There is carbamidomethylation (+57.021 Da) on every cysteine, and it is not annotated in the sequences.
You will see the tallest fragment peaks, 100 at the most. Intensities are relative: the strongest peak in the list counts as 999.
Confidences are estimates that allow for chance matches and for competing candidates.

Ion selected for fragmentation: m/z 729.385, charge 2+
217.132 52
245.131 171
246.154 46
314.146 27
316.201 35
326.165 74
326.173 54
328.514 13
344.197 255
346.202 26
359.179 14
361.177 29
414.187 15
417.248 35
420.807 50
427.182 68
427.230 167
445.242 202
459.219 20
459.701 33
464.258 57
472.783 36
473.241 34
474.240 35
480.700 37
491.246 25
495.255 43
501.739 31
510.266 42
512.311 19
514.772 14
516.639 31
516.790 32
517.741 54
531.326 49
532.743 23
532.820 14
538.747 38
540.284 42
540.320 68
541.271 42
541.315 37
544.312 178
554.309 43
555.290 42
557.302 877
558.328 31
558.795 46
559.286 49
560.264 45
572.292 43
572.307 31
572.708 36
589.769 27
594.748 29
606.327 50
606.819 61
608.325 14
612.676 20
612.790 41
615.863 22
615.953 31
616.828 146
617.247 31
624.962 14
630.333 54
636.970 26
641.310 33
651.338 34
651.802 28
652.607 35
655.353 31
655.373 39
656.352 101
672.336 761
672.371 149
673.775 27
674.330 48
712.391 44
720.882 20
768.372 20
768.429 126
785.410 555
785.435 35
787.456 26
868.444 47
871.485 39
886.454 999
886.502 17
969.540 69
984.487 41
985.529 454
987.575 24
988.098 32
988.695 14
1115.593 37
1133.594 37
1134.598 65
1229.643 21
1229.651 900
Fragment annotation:
246.154 y2 +AR
361.177 y3 +D
557.302 y5 +PV
672.336 y6 +D
785.410 y7 +I
886.454 y8 +T
985.529 y9 +V
1229.651 y11 +PF
326.173 b3 +DLP
473.241 b4 +F
572.307 b5 +V
540.284 y5-NH3
868.444 y8-H2O
1115.593 y10-NH3
606.327 y11-H2O++
606.819 y11-NH3++
655.353 b6-H2O
768.429 b7-H2O
445.242 a4
544.312 a5
720.882 precursor-NH3++
344.197 int PFV
427.182 int DPVD
558.328 int PFVTI
Peptide: DLPFVTIDPVDAR
Probability correct: 99%
Chemical formula: C66H104N16O21; Calculated monoisotopic mass: 1456.7562 Da; Intensity explained: 65%; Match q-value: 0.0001; Protein match: Ribonuclease R (rnr, A0A0H3CAS2); Position in protein: 267-279; Protein's organism: Caulobacter vibrioides; Order not shown by the fragments: D1-L2, P9-V10, A12-R13

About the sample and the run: The origin of the sample is Caulobacter vibrioides NA1000. The enzyme used for digestion was trypsin. The experiment used timsTOF Pro as its mass spectrometer.